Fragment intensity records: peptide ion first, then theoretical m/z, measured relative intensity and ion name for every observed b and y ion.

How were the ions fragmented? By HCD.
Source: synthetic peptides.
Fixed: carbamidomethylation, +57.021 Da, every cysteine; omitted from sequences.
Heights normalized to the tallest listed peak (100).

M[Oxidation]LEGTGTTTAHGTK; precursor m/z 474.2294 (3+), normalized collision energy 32
picco 147.113 int. 35 y1
picco 221.624 int. 23 y4^2
picco 248.160 int. 19 y2
picco 257.143 int. 9 y5^2
picco 261.127 int. 48 b2
picco 305.182 int. 74 y3
picco 307.666 int. 24 y6^2
picco 358.190 int. 47 y7^2
picco 390.169 int. 33 b3
picco 437.225 int. 26 y9^2
picco 442.241 int. 81 y4
picco 487.749 int. 17 y10^2
picco 513.278 int. 77 y5
picco 516.259 int. 44 y11^2
picco 580.781 int. 19 y12^2
picco 614.326 int. 99 y6
picco 715.373 int. 100 y7
picco 816.421 int. 21 y8
picco 873.442 int. 44 y9
picco 1031.512 int. 17 y11

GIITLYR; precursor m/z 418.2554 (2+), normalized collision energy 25
picco 171.113 int. 20 b2
picco 175.119 int. 4 y1
picco 276.661 int. 1 y4^2
picco 284.197 int. 5 b3
picco 333.203 int. 11 y5^2
picco 338.182 int. 10 y2
picco 385.245 int. 3 b4
picco 451.266 int. 30 y3
picco 552.314 int. 100 y4
picco 665.398 int. 96 y5

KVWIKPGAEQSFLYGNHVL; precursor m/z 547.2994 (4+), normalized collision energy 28
picco 132.102 int. 34 y1
picco 228.171 int. 10 b2
picco 351.682 int. 41 y6^2
picco 408.896 int. 6 b11^3
picco 414.250 int. 7 b3
picco 482.272 int. 13 y4
picco 527.334 int. 43 b4
picco 539.294 int. 60 y5
picco 569.324 int. 14 b10^2
picco 612.840 int. 65 b11^2
picco 686.375 int. 72 b12^2
picco 702.357 int. 100 y6
picco 742.917 int. 30 b13^2
picco 815.441 int. 22 y7

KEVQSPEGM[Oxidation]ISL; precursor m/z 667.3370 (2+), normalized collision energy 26
picco 132.102 int. 12 y1
picco 219.134 int. 100 y2
picco 258.145 int. 4 b2
picco 332.218 int. 15 y3
picco 335.182 int. 1 b6^2
picco 357.213 int. 15 b3
picco 399.703 int. 1 b7^2
picco 428.214 int. 10 b8^2
picco 485.272 int. 25 b4
picco 501.732 int. 65 b9^2
picco 536.275 int. 5 y5
picco 558.274 int. 21 b10^2
picco 572.304 int. 36 b5
picco 601.790 int. 69 b11^2
picco 665.317 int. 1 y6
picco 669.357 int. 2 b6
picco 762.370 int. 33 y7
picco 798.399 int. 19 b7
picco 849.402 int. 22 y8
picco 855.421 int. 19 b8
picco 977.461 int. 5 y9
picco 1002.456 int. 91 b9
picco 1076.529 int. 2 y10
picco 1115.540 int. 66 b10
picco 1202.572 int. 5 b11